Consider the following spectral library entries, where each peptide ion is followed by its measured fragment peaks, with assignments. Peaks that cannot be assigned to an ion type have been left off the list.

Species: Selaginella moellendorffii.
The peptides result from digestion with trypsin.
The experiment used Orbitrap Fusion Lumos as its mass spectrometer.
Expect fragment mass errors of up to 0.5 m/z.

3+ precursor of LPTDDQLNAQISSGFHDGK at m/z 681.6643
631.15 10 y12^2
644.33 100 y18^3
648.98 13 b12^2
660.48 26 y6
661.55 11 y6 iso1
670.52 47 b6
747.49 20 y7
783.62 10 b7
809.28 18 y15^2
834.59 67 y8
835.53 27 y8 iso1
866.84 16 y16^2
897.65 16 b8
917.25 70 y17^2
920.77 38 b17^2
947.72 29 y9
948.84 15 y9 iso1
965.88 31 y18^2
1096.76 27 b10
1097.76 14 b10 iso1
Confidence: 0.99

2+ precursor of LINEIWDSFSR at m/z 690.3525
470.39 19 b4
496.46 8 y4
566.56 8 b5-NH3
577.54 20 y9^2
583.53 24 b5
584.58 8 b5 iso1
611.45 28 y5
681.60 51 p-H2O^2
769.61 12 b6
797.54 100 y6
798.65 23 y6 iso1
884.67 9 b7
910.67 27 y7
911.73 8 y7 iso1
1039.74 9 y8
1153.76 33 y9
1154.75 16 y9 iso1
Confidence: 0.99